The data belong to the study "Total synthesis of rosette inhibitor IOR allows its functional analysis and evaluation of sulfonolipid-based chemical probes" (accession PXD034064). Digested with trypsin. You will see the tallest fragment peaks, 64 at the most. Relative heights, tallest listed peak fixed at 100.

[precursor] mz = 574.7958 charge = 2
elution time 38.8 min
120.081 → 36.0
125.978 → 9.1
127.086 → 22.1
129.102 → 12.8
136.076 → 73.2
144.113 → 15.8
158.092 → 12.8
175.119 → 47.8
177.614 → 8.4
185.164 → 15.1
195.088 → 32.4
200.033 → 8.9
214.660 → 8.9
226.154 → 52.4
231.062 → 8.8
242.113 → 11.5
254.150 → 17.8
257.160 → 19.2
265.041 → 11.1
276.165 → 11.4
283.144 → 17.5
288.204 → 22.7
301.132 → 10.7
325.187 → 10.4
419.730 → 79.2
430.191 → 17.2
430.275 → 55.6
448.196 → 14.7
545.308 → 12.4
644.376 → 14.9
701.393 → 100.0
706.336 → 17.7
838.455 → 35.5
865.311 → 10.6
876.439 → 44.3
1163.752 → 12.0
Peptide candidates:
1. FYHGVDGVVR (99%)
Explained intensity: 64%
Source protein: ubiquitinyl hydrolase 1 (PTSG_09392, F2UMH7)
Organism: Salpingoeca rosetta
Residues whose order the peaks leave open: F1-Y2, G7-V9
Peak labels:
120.081: imm(F)
136.076: imm(Y)
158.092: y1-NH3
175.119: y1
195.088: internal HG
257.160: y2-NH3
283.144: a2
301.132: internal YH
419.730: y8++
430.191: b3-H2O
430.275: y4
448.196: b3
545.308: y5
644.376: y6
701.393: y7
838.455: y8